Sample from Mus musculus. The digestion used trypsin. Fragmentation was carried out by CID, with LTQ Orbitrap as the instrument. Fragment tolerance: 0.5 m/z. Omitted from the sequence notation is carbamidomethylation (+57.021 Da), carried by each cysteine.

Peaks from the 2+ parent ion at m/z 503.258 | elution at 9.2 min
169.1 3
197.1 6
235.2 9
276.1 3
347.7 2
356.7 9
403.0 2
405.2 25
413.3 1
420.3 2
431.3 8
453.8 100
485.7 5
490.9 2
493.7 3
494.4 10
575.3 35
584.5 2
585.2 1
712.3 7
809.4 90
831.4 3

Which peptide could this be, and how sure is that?
- VPPHPSSER (very strong)

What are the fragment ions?
169.1: a2, 197.1: b2, 276.1: b3-H2O, 356.7: y6++, 405.2: y7++, 413.3: b4-H2O, 431.3: b4, 453.8: y8++, 494.4: parent-H2O++, 575.3: y5, 712.3: y6, 809.4: y7, 831.4: b8

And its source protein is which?
Isoform 1B of Gamma-aminobutyric acid type B receptor subunit 1 (Gabbr1, Q9WV18-2), residues 42 to 50 (shared; other genes: 1).